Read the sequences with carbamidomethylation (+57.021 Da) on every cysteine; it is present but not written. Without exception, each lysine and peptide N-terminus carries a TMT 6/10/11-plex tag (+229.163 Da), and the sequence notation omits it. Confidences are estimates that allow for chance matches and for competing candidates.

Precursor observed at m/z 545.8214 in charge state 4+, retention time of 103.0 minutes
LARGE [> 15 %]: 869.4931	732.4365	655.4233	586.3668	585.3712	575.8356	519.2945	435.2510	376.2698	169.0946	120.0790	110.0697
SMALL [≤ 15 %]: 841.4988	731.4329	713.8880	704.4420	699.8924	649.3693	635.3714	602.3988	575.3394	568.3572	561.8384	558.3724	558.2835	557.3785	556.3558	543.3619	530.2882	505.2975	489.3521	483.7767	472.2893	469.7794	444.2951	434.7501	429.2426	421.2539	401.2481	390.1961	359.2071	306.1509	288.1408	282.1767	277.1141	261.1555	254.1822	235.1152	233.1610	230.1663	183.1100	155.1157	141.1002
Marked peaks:
mz,ion
732.44,b4
519.29,b7 2+
110.07,Imm-H
435.25,b5 2+
585.37,b3
869.49,b5
575.84,b8 2+
655.42,y4
120.08,Imm-F
169.09,internal-PA
376.27,y1
282.18,internal-PAL
472.29,b2
483.78,b6 2+
841.50,a5
230.17,intact tag
183.11,internal-S[-18.0106]L
704.44,a4
141.10,internal-PA-CO
359.21,b1
649.37,b9 2+
429.24,internal-PALF
713.89,b10 2+
558.28,internal-PALFE
558.37,y3
277.11,internal-FE
235.12,internal-HP
557.38,a3
489.35,y2
306.15,internal-HPA
261.16,internal-LF
233.16,internal-LF-CO
444.30,a2
155.12,internal-S[-18.0106]L-CO
390.20,internal-LFE
Top hit: ELLFHPALFEVPS[-18.0106]LK 0.90
Molecular formula: C101[13C]8H168N20[15N]2O24
Calculated monoisotopic mass: 2179.2811 Da
Backbone bonds with an ion: 14 of 14
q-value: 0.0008
Protein match: Nuclear receptor-binding protein (Nrbp1, Q99J45)
Location: 320-334
Protein's organism: Mus musculus

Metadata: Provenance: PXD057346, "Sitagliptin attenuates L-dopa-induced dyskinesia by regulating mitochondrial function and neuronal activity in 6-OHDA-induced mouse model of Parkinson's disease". This sample is of Mus musculus origin. Conditions of this sample: run type: fraction series; material: striatum; mixed conditions: vehicle + L-dopa and sitagliptin + L-dopa; fraction: fraction 01. Proteins were cut into peptides with trypsin. MS/MS on Orbitrap Exploris 240, fragmentation by HCD.